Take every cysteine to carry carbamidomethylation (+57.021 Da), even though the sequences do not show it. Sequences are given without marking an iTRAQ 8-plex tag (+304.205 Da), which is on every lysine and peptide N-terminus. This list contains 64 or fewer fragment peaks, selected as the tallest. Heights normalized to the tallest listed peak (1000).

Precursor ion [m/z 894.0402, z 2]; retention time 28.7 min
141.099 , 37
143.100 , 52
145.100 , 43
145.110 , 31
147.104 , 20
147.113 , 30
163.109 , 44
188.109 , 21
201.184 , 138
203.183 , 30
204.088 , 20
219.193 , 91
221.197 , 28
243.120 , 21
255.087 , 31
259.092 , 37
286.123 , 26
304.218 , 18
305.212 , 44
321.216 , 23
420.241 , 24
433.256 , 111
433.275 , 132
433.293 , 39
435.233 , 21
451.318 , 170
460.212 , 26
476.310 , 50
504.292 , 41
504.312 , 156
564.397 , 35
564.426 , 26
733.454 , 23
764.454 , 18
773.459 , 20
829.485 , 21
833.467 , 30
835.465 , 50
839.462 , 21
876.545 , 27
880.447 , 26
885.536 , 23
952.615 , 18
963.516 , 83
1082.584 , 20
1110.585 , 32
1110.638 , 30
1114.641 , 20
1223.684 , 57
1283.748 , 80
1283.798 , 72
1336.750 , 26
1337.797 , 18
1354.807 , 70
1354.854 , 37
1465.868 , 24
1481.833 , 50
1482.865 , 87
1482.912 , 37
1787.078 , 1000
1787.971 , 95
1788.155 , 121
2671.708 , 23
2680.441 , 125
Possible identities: {"QAPYAGAFLLK": "99%"}
Precursor mass error: +3.1 ppm; Explained intensity: 51%; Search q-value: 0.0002; Precursor neutral mass: 1786.066 Da
Explained peaks:
intact tag 305.21
b1+ 433.28
y1+ 451.32
a2+ 476.31
b2+ 504.31
y2+ 564.40
b5+ 835.47
precursor-NH3++ 885.54
y6+ 952.62
b7+ 963.52
b8+ 1110.59
b9+ 1223.68
y9+ 1283.75
b10+ 1336.75
y10-NH3+ 1337.80
y10+ 1354.81
precursor+ 1787.08

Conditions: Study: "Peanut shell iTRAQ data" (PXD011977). The sample comes from Arachis hypogaea. Conditions of this sample: run type: fraction series; material: shell; extract: high-pH reversed-phase peptide fraction; itraq channels: mixed treatment conditions. Proteolytic enzyme: trypsin. Acquisition instrument: TripleTOF 5600.